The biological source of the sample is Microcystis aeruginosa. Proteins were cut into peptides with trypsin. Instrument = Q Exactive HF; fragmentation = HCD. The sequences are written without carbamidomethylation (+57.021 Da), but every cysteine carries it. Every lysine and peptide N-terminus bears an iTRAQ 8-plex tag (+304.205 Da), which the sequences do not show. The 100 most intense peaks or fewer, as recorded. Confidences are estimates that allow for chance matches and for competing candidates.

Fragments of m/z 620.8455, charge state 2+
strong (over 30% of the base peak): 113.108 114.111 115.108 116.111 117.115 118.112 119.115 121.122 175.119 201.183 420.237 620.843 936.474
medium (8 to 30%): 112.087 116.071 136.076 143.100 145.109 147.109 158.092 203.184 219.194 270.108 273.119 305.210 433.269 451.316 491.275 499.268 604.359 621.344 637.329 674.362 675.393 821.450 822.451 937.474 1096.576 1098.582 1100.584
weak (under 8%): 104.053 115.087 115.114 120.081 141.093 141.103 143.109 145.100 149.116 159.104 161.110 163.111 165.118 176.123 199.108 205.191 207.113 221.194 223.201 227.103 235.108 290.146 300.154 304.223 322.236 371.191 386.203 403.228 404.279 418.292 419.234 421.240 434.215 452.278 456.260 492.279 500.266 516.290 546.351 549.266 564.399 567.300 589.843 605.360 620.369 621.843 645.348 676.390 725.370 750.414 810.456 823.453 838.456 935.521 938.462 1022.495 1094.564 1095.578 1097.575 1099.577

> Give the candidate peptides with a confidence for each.
DAIAYLDR
ID confidence: 0.99

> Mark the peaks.
y1 (175.119); reporter ion (114.111); reporter ion (113.108); reporter ion (116.111); reporter ion (117.115); reporter ion (118.112); reporter ion (115.108); reporter ion (121.122); reporter ion (119.115); b1 (420.237); prec++ (620.843); y7 (821.450); immonium Y (136.076); prec++ M+1 (621.344); b4 (675.393); b2 (491.275); y7 M+1 (822.451); b3 (604.359); y1-NH3 (158.092); immonium R-NH3 (112.087); y5 (637.329); y2-NH3 (273.119); tag ion (305.210); prec++ M+2 (621.843); internal-AY (235.108); y7 M+2 (823.453); y1 M+1 (176.123); y6 (750.414); b5 (838.456); y2 (290.146); b1 M+1 (421.240); b2 M+1 (492.279); y3-NH3 (386.203); internal-AY-CO (207.113); y3 (403.228); y4-NH3 (549.266); b3 M+1 (605.360); reporter ion (115.114)

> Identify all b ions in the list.
b1, b2, b3, b4 and b5.

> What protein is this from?
Lytic transglycosylase catalytic (MAE_31350, B0JL18), residues 313 to 320.

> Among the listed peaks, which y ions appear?
y1, y2, y3, y5, y6 and y7.

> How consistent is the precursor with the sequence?
The calculated m/z comes out at 620.8456, for an error of -0.1 ppm.